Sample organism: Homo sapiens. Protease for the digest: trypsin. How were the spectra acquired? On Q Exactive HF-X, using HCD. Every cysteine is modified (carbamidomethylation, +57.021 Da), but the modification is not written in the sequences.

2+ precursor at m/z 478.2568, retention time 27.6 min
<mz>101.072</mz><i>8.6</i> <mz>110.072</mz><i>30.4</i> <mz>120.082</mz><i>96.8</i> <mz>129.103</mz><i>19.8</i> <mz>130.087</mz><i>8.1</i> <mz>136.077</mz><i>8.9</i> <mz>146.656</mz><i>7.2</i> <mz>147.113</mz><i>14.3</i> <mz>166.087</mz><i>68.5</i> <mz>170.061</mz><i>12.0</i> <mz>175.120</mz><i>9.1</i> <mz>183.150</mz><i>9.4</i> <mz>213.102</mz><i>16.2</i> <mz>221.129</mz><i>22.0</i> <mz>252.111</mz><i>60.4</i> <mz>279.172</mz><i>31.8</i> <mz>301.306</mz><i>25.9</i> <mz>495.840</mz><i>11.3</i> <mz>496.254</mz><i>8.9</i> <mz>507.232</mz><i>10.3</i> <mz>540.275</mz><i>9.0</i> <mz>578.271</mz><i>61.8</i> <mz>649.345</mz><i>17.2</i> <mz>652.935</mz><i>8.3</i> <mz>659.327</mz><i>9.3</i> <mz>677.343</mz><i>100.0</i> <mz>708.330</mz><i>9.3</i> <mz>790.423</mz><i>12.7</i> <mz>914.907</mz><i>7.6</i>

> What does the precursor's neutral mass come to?
954.499 Da. Working: subtract the proton mass 1.00728 from the m/z, then multiply by 2.

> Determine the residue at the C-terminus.
Phenylalanine, i.e. F.

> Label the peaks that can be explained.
{"imm H": 110.072, "imm F": 120.082, "y1": 166.087, "b2": 252.111, "y2": 279.172, "b5": 507.232, "b6": 578.271, "a7": 649.345, "b7-H2O": 659.327, "b7": 677.343, "b8": 790.423}

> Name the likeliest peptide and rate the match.
1. HNPTGAVLF, probability 99%

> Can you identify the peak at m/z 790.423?
mz=790.423; ion=b8; description=the first 8 residues (HNPTGAVL), charge 1+

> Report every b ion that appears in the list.
b2, b5, b6, b7 and b8.